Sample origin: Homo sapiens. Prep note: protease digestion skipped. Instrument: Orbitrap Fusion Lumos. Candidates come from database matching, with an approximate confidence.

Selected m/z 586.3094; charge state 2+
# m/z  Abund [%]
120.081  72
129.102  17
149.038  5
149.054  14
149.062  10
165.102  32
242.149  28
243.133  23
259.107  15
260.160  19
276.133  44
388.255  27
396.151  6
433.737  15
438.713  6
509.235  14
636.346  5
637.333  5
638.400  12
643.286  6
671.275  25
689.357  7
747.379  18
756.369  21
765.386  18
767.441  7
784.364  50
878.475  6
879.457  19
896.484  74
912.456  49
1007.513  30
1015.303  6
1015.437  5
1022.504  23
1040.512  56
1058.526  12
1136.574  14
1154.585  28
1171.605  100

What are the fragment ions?
1171.605 p, 896.484 y_7, 120.081 imm F, 1040.512 b_8, 784.364 b_6, 912.456 b_7, 276.133 b_2, 1007.513 y_8-NH3, 242.149 y_2-H2O, 388.255 y_3, 671.275 b_5, 1022.504 b_8-H2O, 243.133 y_2-NH3, 756.369 a_6, 879.457 y_7-NH3, 260.160 y_2, 259.107 b_2-NH3, 509.235 int EEHL, 638.400 y_5, 767.441 y_6, 643.286 a_5, 396.151 int EEH, 878.475 y_7-H2O

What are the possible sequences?
  FQEEHLKQL (99%)

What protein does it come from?
Insulin-degrading enzyme (IDE, P14735), residues 293 to 301.